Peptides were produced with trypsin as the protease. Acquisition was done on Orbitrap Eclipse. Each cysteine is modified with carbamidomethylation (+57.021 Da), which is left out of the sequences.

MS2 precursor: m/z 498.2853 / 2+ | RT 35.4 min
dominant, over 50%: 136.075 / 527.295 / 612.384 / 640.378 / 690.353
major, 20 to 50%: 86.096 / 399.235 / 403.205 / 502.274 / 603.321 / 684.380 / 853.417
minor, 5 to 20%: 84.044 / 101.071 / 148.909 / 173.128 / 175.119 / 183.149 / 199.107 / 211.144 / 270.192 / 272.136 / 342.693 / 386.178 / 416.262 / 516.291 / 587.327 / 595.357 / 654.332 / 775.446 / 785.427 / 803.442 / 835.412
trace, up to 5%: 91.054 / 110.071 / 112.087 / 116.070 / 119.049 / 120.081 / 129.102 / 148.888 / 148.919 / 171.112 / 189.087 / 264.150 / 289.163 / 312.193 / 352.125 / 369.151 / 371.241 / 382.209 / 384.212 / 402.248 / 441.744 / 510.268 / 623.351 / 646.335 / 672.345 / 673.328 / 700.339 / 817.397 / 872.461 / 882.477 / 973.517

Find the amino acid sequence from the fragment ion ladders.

The precursor appears at m/z 498.2853 with charge 2+; its neutral mass is 994.556 Da.

y series, read from the C-terminus, starting from water plus a proton (19.018):
y1 175.119: +156.101 = R
y ion 402.248: +227.129 = a gap (could be A + R, or L/I + N, or Q + V, in either order)
y ion 516.291: +114.043 = perhaps N, or G + G
y ion 587.327: +71.036 = A
y ion 684.380: +97.053 = P
y ion 785.427: +101.047 = T
y ion 882.477: +97.050 = P
The whole peptide (MH+) lies 113.09 above the last y ion, matching L/I

b series | from N-terminus | start H+ (1.007):
b2 211.144: +210.137 = a gap (could be L/I + P, in either order)
b3 312.193: +101.049 = T

That gives LPTPA{114.043}{227.129}R; these steps do not settle the rest. L stands for leucine or isoleucine, which have the same mass.

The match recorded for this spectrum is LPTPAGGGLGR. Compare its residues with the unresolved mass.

114.043 = GG (calculated 114.043)
227.129 = GLG (calculated 227.127)
Its calculated mass is 994.556 Da, and the precursor gives 994.556.

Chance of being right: 98%
Marked peaks: 175.119: y1, 402.248: y4, 516.291: y6, 587.327: y7, 684.380: y8, 342.693: y8++, 785.427: y9, 882.477: y10, 441.744: y10++, 211.144: b2, 312.193: b3, 384.212: y9-H2O++, 803.442: b10-H2O, 183.149: a2, 86.096: Imm-L/I, 112.087: Imm-R-NH3
Probable second peptide in the scan: RLEQLYSTVNNR [z=3] - 270.192: b2, 289.163: y2, 399.235: b3, 403.205: y3, 502.274: y4, 527.295: b4, 603.321: y5, 640.378: b5, 690.353: y6, 853.417: y7